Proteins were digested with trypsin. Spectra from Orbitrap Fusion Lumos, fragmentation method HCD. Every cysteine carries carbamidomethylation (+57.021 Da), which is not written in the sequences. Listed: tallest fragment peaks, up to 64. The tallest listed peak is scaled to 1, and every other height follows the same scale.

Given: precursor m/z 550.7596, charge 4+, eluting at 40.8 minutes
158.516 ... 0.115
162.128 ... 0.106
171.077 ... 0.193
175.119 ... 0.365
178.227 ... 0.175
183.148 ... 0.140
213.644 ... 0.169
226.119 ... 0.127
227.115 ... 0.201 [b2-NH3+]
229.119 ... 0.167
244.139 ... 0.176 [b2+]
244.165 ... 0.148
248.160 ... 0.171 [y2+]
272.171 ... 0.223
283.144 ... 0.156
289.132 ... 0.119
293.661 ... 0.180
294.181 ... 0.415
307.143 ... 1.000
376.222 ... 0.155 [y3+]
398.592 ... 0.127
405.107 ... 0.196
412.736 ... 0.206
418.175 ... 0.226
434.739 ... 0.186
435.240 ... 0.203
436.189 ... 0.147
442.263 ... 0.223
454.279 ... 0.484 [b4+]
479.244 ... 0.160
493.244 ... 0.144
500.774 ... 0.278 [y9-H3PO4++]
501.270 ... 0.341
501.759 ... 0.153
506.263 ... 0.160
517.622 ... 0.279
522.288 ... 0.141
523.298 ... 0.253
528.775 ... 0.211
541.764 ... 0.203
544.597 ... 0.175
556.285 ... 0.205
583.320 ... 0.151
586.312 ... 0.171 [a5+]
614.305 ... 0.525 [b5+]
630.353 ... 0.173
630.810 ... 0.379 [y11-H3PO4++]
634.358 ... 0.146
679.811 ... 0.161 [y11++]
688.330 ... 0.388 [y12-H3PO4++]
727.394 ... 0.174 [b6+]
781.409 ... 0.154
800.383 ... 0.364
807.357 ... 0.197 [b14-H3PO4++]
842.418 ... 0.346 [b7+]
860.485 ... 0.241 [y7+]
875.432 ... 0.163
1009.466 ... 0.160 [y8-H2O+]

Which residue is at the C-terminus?
It is lysine (K).

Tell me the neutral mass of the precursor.
Applying (m/z − 1.00728) × 4 yields 2199.009 Da.

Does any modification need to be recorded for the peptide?
Yes. Modification(s): phosphorylation on S11.

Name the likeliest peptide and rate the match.
SRPLCLDMEAS(+79.97)PHHLQTK (0.99)

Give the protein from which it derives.
Rap guanine nucleotide exchange factor-like 1 (Rapgefl1, Q68EF8), residues 618 to 635.